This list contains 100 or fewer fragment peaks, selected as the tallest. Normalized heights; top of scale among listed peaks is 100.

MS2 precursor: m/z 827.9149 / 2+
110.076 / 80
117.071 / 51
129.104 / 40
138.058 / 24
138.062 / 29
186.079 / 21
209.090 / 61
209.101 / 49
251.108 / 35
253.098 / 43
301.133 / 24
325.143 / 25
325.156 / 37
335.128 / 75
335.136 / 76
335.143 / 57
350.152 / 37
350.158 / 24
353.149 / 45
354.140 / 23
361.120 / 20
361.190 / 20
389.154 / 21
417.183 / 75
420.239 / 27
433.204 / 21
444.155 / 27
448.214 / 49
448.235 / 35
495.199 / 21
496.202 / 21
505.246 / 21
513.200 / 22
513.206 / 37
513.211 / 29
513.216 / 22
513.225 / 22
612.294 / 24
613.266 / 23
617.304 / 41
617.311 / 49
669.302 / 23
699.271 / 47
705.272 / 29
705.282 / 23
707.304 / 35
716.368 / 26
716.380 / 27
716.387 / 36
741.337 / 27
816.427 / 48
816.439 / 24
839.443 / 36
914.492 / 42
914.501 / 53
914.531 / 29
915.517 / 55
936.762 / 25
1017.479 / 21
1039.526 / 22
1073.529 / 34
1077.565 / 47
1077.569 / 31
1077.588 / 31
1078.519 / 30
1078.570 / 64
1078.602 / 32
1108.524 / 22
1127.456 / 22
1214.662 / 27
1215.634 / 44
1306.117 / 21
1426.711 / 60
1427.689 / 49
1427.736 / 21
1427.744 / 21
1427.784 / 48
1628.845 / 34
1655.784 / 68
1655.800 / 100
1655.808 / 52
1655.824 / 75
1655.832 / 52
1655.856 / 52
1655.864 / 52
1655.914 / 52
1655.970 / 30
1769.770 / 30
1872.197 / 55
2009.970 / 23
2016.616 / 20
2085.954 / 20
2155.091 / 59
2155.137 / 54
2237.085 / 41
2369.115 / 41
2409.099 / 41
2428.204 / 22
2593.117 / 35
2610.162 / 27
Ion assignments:
y3+ +RDA	361.190
y6+ +GAQ	617.304
y7+ +V	716.368
y9+ +VV	914.501
y10+ +Y	1077.569
y13+ +PDH	1426.711
Proposed peptides:
1) VEPDHYVVVGAQRDA (prob. 90%)
Mods: none | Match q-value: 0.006 | Protein match: Transferrin receptor protein 1 (TFRC, P02786) | Location: 397-411 | Species: Homo sapiens | Measured neutral mass: 1653.815 Da | Order not shown by the fragments: V1-E2, P3-H5, G10-Q12, R13-A15

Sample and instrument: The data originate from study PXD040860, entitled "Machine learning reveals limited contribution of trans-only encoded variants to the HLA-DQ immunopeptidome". Sampled organism(s): Homo sapiens. Sample details: run type: fraction series; strain: IHW09100; material: HLA-homozygous B lymphoblastoid cells; medium: RPMI with 15% fetal bovine serum and sodium pyruvate; extract: HLA-DQ-bound peptides (SPVL3 antibody affinity eluate); fraction: RP-HPLC fraction 18. No digest: the peptides were measured without adding a protease. Instrument: TripleTOF 5600.